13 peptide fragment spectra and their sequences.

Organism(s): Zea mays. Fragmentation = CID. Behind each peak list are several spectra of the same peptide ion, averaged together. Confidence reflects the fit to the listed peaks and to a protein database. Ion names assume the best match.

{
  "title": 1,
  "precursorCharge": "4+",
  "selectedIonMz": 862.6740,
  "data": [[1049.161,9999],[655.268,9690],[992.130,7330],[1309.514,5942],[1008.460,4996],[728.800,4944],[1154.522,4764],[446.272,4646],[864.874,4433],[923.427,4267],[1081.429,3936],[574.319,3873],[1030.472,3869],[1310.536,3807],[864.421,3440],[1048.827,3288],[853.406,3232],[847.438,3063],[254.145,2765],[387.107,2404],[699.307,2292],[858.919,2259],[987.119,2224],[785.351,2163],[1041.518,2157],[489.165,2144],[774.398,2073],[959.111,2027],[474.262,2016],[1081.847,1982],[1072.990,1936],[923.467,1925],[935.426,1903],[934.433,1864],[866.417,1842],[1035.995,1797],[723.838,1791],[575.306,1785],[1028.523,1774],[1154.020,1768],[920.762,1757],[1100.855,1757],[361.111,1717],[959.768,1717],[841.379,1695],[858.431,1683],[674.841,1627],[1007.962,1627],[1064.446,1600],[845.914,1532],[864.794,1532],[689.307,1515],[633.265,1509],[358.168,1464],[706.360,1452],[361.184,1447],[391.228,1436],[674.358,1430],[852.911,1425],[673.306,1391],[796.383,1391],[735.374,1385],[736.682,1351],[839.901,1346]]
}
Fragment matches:
574.319	y6
847.438	y9 +SSV
674.358	y13++
852.911	y16++ +NDQ
934.433	y17++ +Y
1007.962	y18++ +F
1154.020	y20++ +YE
920.762	y24+++
959.111	y25+++ +D
992.130	y26+++ +V
1048.827	y28+++ +GI
1081.847	y29+++ +V
1100.855	y30+++ +G
361.184	b4
474.262	b5 +I
1028.523	b10
1049.161	b28+++
1154.522	b20-NH3++
446.272	a5
Peptide candidates:
* FGVGIVDPDKIYEFYNDQHSYLSSVGVDGVK (0.99)
Mods: none | Share of listed intensity explained: 34% | Backbone bonds with an ion: 16 of 30

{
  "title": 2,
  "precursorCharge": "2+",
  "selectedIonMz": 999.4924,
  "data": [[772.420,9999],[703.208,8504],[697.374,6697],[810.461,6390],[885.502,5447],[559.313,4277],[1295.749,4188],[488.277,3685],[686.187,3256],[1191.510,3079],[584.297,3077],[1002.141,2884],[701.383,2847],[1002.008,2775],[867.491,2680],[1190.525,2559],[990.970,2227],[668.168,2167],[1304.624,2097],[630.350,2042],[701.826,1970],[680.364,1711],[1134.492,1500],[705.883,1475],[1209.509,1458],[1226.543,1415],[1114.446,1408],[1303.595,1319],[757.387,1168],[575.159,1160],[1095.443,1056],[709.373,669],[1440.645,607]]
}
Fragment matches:
488.277	y5
559.313	y6 +A
630.350	y7 +A
701.383	y8 +A
772.420	y9 +A
885.502	y10 +I
1295.749	y14
705.883	y15++ +D
703.208	b7
1226.543	b12
697.374	y15-NH3++
686.187	b7-NH3
1095.443	b11-H2O
1209.509	b12-NH3
990.970	precursor-NH3++
Peptide candidates:
* GADDNDDPSLLIAAAAAAAQK (0.90)
Mods: none | Share of listed intensity explained: 60% | Backbone bonds with an ion: 8 of 20

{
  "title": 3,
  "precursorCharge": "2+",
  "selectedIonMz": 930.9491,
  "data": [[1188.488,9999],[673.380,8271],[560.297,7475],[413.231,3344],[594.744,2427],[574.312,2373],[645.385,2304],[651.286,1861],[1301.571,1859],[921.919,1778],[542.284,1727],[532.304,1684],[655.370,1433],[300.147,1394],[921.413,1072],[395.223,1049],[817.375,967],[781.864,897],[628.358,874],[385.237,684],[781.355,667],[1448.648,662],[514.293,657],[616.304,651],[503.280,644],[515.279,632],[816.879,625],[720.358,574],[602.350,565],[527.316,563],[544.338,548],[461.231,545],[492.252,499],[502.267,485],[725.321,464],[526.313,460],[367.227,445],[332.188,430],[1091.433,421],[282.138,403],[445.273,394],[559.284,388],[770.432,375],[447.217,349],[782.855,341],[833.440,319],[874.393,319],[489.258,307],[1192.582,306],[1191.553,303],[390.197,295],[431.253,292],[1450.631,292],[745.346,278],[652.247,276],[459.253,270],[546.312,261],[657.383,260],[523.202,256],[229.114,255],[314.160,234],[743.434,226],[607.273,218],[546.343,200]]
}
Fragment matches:
502.267	y6
559.284	y7 +G
616.304	y8 +G
745.346	y9 +E
874.393	y10 +E
1091.433	y12 +C[+57.0215]G
1188.488	y13 +P
594.744	y13++
1301.571	y14 +L
651.286	y14++
1448.648	y15 +F
781.355	y16++ +L
816.879	y17++ +A
229.114	b2 +EV
300.147	b3 +A
413.231	b4 +L
560.297	b5 +F
673.380	b6 +L
770.432	b7 +P
282.138	b3-H2O
395.223	b4-H2O
542.284	b5-H2O
655.370	b6-H2O
385.237	a4
532.304	a5
645.385	a6
921.919	precursor-H2O++
332.188	int. ALF
431.253	int. VALF
445.273	int. ALFL
781.864	y16++ M+1
817.375	y17++ M+1
Peptide candidates:
* EVALFLPC[+57.0215]GEEGGGGGGVR (0.99)
Mods: carbamidomethylation on C8 | Share of listed intensity explained: 78% | Backbone bonds with an ion: 11 of 18

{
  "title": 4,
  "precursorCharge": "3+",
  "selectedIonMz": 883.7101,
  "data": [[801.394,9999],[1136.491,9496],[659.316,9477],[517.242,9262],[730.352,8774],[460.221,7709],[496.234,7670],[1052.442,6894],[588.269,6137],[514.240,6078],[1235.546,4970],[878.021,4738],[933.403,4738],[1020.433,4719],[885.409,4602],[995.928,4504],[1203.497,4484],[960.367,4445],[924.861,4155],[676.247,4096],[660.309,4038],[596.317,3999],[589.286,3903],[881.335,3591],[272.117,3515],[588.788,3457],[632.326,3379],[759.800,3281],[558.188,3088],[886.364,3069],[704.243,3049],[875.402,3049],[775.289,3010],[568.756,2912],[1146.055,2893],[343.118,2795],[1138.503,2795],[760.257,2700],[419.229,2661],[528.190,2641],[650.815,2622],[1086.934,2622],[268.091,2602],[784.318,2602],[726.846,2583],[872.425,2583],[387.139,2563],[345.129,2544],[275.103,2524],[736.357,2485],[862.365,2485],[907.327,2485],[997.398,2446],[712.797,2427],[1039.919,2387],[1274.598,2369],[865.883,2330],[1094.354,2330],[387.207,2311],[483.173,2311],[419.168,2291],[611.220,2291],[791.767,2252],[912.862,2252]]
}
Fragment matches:
460.221	y6
517.242	y7 +G
588.269	y8 +A
659.316	y9 +A
730.352	y10 +A
801.394	y11 +A
872.425	y12 +A
1052.442	y24++
1203.497	y28++
775.289	b8
924.861	b19++
960.367	b20++ +A
528.190	b6-H2O
1086.934	b24-NH3++
878.021	precursor-NH3+++
660.309	y9 M+1
Peptide candidates:
* ENSAGSNDGDYEHTSAAAAAAAAGGGGGGR (0.90)
Mods: none | Share of listed intensity explained: 36% | Backbone bonds with an ion: 10 of 29

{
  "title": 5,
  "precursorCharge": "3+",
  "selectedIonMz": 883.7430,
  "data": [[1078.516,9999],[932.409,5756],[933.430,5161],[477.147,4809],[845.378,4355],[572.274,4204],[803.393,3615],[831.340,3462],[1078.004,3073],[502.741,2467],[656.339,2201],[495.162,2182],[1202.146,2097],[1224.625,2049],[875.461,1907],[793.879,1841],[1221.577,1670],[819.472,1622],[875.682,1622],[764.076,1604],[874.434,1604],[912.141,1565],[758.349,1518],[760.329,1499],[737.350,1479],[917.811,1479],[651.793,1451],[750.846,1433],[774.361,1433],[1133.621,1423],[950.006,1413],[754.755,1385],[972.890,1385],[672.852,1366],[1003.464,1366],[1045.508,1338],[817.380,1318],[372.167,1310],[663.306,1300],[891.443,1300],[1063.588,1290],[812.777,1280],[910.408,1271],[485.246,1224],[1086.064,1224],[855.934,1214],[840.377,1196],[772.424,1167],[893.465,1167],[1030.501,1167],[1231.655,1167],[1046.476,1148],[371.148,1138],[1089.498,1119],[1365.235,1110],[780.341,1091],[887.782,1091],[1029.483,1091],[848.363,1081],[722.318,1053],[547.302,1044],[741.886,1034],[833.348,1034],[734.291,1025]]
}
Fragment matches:
485.246	y3 +FYR
572.274	y4 +S
758.349	y5 +W
845.378	y6 +S
932.409	y7 +S
1045.508	y8 +L
1029.483	y18++
1078.004	y19++ +P
495.162	b4
831.340	b8
722.318	y12-H2O++
477.147	b4-H2O
Peptide candidates:
* DYSEPPAAPLFEASELSSWSFYR (0.90)
Mods: none | Share of listed intensity explained: 28% | Backbone bonds with an ion: 9 of 22 | Protein match: Aquaporin PIP1-6 (PIP1-6, Q9ATN0)

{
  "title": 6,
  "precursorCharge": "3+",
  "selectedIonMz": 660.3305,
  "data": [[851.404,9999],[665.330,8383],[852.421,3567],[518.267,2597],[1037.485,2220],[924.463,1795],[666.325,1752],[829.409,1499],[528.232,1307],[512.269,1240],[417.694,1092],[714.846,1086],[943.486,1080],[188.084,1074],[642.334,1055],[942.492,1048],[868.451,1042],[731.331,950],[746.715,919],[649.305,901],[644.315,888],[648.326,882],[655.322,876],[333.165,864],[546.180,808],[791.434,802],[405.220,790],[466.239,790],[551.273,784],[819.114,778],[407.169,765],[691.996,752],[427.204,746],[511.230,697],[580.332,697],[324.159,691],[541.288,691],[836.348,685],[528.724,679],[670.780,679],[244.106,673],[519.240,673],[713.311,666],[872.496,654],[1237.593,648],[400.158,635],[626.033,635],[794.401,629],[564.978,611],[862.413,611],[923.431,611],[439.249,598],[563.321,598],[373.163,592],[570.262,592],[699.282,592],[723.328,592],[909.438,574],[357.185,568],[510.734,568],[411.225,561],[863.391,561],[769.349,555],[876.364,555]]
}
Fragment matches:
518.267	y4
665.330	y5 +F
333.165	y5++
851.404	y6 +W
1037.485	y7 +W
519.240	y7++
1237.593	y9 +SL
512.269	b5
829.409	b8 +ETS
942.492	b9 +L
648.326	y5-NH3
324.159	y5-H2O++
417.694	y6-NH3++
510.734	y7-NH3++
924.463	b9-H2O
373.163	int. WW
511.230	y7-NH3++ M+1
666.325	y5 M+1
852.421	y6 M+1
943.486	b9 M+1
Peptide candidates:
* GQVLNETSLWWFNQTR (0.90)
Mods: none | Share of listed intensity explained: 56% | Backbone bonds with an ion: 7 of 15

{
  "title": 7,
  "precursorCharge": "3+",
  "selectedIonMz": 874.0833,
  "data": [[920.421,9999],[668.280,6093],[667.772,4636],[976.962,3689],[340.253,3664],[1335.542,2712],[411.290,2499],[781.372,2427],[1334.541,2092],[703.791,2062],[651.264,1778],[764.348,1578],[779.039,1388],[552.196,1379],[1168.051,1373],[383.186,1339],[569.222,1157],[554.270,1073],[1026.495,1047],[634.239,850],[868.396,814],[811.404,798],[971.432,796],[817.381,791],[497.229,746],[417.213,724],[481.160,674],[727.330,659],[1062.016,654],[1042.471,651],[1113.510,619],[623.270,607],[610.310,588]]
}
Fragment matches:
417.213	y4
554.270	y5 +H
811.404	y8 +ASV
971.432	y9 +C[+57.0215]
1042.471	y10 +A
1113.510	y11 +A
920.421	y19++
976.962	y20++ +I
1026.495	y21++ +V
1062.016	y22++ +A
1168.051	y24++ +PD
779.039	y24+++
569.222	b6
781.372	b8 +VI
481.160	b5-NH3
552.196	b6-NH3
651.264	b7-NH3
764.348	b8-NH3
868.396	precursor-NH3+++
383.186	int. PDAV
Peptide candidates:
* GNNPDAVIPGLMAAGEAAC[+57.0215]ASVHGANR (0.90)
Mods: carbamidomethylation on C19 | Share of listed intensity explained: 55% | Backbone bonds with an ion: 11 of 26

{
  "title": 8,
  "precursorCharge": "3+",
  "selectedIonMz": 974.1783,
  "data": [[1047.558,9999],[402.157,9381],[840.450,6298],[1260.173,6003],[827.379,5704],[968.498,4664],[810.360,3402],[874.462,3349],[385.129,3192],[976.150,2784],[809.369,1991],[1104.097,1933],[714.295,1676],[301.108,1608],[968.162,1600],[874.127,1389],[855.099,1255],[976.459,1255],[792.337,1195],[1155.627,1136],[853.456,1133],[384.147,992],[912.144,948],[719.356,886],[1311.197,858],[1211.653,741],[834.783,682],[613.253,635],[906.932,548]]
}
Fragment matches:
853.456	y7
1047.558	y18++
1104.097	y19++ +I
1211.653	y21++ +NT
1260.173	y22++ +P
874.127	y23+++ +T
301.108	b3 +GNE
402.157	b4 +T
613.253	b6 +PN
714.295	b7 +T
827.379	b8 +I
840.450	y14-H2O++
384.147	b4-H2O
385.129	b4-NH3
809.369	b8-H2O
810.360	b8-NH3
968.162	precursor-H2O+++
968.498	precursor-NH3+++
874.462	y23+++ M+1
Peptide candidates:
* GNETPNTIPADLVFIIDEKPHPVFTR (0.90)
Mods: none | Share of listed intensity explained: 85% | Backbone bonds with an ion: 7 of 25

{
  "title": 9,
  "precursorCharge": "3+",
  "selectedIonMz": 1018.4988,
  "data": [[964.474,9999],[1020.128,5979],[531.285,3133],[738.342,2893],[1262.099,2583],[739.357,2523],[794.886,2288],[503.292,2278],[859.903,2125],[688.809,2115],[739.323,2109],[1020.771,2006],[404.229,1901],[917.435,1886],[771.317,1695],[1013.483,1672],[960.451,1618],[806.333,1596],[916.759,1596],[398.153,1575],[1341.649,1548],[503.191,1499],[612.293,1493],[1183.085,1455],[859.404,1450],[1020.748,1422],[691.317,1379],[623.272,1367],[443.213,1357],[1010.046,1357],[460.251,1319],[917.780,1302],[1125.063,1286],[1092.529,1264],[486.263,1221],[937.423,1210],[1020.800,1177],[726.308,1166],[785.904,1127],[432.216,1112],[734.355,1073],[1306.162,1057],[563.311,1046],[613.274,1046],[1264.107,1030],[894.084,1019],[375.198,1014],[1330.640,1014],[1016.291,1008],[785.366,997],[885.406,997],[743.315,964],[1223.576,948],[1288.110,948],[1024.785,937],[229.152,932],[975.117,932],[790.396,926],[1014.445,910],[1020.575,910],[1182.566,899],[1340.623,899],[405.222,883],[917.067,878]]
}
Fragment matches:
443.213	y4
964.474	y9
1092.529	y10 +Q
1223.576	y11 +M
612.293	y11++
1262.099	y25++
917.435	y28+++ +AGV
375.198	b4
432.216	b5 +G
531.285	b6 +V
691.317	b7 +C[+57.0215]
806.333	b8 +N[+0.9840]
1306.162	b27++
404.229	a5
503.292	a6
917.780	y28+++ M+1
Peptide candidates:
* FGVAGVC[+57.0215]N[+0.9840]GGGGASALVLELMQPSSHIHSSL (0.90)
Mods: carbamidomethylation on C7 and deamidation on N8 | Share of listed intensity explained: 33% | Backbone bonds with an ion: 10 of 30

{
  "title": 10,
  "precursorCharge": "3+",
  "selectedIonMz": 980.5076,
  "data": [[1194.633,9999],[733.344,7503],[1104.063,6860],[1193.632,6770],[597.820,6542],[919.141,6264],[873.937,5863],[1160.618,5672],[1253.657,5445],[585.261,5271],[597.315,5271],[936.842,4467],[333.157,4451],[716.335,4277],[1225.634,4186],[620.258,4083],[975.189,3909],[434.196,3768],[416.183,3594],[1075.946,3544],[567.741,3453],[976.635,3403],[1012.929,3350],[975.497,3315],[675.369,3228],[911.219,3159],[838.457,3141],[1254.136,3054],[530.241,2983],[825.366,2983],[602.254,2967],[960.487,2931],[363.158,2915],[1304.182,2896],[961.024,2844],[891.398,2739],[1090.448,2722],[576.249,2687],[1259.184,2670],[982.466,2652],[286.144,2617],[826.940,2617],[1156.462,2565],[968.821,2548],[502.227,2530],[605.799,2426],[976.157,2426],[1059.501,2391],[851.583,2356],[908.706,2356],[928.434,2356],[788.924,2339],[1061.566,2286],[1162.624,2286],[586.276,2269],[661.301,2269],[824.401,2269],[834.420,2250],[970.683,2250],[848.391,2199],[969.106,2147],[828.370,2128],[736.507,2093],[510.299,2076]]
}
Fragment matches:
585.261	y5
1193.632	y10
597.315	y10++
675.369	y12++ +GV
788.924	y14++ +NL
838.457	y15++ +V
960.487	y17++ +ML
1104.063	y20++ +SAE
1160.618	y21++ +I
1253.657	y23++ +GE
1304.182	y24++ +T
333.157	b4
434.196	b5 +T
620.258	b7 +GE
733.344	b8 +I
891.398	b10 +SA
286.144	y2-H2O
416.183	b5-H2O
602.254	b7-H2O
597.820	y10++ M+1
1194.633	y10 M+1
Peptide candidates:
* GGAFTGEISAEMLVNLGVPWVILGHSER (0.90)
Mods: none | Share of listed intensity explained: 44% | Backbone bonds with an ion: 11 of 27

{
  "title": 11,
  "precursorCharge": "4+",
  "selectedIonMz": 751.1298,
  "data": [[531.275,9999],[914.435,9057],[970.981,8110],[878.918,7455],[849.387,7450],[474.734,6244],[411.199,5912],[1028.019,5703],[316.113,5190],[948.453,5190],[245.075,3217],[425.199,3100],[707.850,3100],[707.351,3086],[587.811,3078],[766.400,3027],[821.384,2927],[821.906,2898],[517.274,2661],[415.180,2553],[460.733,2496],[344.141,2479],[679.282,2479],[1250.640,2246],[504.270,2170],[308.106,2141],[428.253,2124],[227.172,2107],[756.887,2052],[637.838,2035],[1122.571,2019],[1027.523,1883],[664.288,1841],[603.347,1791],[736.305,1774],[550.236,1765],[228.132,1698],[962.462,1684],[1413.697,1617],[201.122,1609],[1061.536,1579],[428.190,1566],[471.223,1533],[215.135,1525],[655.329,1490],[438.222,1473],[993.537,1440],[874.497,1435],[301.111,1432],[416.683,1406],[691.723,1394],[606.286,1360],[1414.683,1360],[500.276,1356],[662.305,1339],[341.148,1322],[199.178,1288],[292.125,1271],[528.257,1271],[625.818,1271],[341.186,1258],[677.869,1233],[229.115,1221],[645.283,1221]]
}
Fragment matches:
504.270	y4
603.347	y5 +V
766.400	y6 +Y
993.537	y8 +NI
1122.571	y9 +E
1250.640	y10 +Q
625.818	y10++
1413.697	y11 +Y
707.351	y11++
756.887	y12++ +V
878.918	y14++ +DE
914.435	y15++ +A
970.981	y16++ +L
1027.523	y17++ +L
308.106	b2 +FC[+57.0215]
550.236	b4 +KN
679.282	b5 +E
736.305	b6 +G
849.387	b7 +L
425.199	b7++
948.453	b8 +V
474.734	b8++
1061.536	b9 +L
531.275	b9++
587.811	b10++ +L
962.462	y16-NH3++
416.683	b7-NH3++
821.384	a7
199.178	int. LL-CO
201.122	int. EV-CO
227.172	int. LL
228.132	int. NI
229.115	int. EV
245.075	int. DE
292.125	int. YQ
301.111	int. NEG
316.113	int. ADE
344.141	int. DEV
415.180	int. ADEV
707.850	y11++ M+1
1414.683	y11 M+1
Peptide candidates:
* FC[+57.0215]KNEGLVLLADEVYQENIYVDNKK (0.99)
Mods: carbamidomethylation on C2 | Share of listed intensity explained: 73% | Backbone bonds with an ion: 17 of 24

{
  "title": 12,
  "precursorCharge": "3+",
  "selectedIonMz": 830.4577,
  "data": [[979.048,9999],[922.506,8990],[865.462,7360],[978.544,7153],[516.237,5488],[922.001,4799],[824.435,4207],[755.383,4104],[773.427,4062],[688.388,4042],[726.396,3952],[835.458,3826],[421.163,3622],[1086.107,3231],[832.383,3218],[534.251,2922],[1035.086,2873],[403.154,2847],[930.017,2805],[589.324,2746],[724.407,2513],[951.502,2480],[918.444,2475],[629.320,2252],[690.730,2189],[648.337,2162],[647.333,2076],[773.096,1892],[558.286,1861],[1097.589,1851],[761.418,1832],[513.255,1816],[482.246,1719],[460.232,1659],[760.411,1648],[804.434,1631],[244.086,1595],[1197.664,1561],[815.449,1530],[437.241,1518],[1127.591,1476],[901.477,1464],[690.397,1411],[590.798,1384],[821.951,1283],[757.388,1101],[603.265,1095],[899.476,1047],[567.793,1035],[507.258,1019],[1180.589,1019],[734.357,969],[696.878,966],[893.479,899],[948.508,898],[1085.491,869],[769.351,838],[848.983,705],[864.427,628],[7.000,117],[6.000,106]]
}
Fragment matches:
589.324	y6
688.388	y7 +V
835.458	y8 +F
1180.589	y11 +GC[+57.0215]K
590.798	y11++
696.878	y13++ +VL
821.951	y15++ +HI
865.462	y16++ +S
922.001	y17++ +L
978.544	y18++ +L
1035.086	y19++ +I
773.096	y21+++ +FT
421.163	b4
534.251	b5 +I
647.333	b6 +L
760.411	b7 +L
1097.589	b10 +SHI
901.477	b16++
403.154	b4-H2O
516.237	b5-H2O
629.320	b6-H2O
824.435	precursor-H2O+++
437.241	int. SHIV
773.427	y21+++ M+1
922.506	y17++ M+1
979.048	y18++ M+1
Peptide candidates:
* GDFTILLSHIVLGC[+57.0215]KFVASAVNK (0.90)
Mods: carbamidomethylation on C14 | Share of listed intensity explained: 61% | Backbone bonds with an ion: 11 of 22

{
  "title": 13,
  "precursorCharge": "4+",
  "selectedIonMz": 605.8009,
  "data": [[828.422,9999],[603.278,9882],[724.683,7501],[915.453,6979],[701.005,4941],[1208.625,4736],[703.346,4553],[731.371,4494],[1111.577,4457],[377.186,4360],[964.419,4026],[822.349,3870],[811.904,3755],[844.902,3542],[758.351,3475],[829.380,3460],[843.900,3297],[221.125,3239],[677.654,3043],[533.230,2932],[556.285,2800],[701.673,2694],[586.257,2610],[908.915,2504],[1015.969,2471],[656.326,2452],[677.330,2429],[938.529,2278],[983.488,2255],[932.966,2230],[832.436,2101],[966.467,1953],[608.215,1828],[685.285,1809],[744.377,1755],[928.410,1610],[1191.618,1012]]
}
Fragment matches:
377.186	y2 +W[+15.9949]R
603.278	y4 +PE
731.371	y5 +K
828.422	y6 +P
915.453	y7 +S
1111.577	y9 +PV
556.285	y9++
1208.625	y10 +P
843.900	y14++
677.330	y17+++ +TLE
701.005	y18+++ +A
724.683	y19+++ +A
758.351	y20+++ +T
586.257	y4-NH3
811.904	y14-CH4SO++
221.125	a2
677.654	y17+++ M+1
Peptide candidates:
* FTAATLEHGM[+15.9949]HPPVSPKPEW[+15.9949]R (0.99)
Mods: oxidation on M10 and oxidation on W20 | Share of listed intensity explained: 61% | Backbone bonds with an ion: 12 of 20 | Protein match: Phosphoenolpyruvate carboxylase 1 (PEP1, P04711)